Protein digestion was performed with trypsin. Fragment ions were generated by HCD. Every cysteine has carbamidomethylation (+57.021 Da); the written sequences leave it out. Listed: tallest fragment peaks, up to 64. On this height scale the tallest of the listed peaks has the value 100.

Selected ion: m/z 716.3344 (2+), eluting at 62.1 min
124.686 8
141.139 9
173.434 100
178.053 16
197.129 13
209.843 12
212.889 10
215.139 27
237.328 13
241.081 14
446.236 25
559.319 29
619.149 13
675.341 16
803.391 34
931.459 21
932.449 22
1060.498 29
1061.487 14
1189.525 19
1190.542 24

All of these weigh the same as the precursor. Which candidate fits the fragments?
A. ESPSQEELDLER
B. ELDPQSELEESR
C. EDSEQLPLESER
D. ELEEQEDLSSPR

The peptide is ELEEQEDLSSPR (D).

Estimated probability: 0.99
Fragment assignments:
- 803.391: y7
- 1060.498: y9
- 559.319: y5
- 215.139: a2
- 446.236: y4
- 931.459: y8
- 1189.525: y10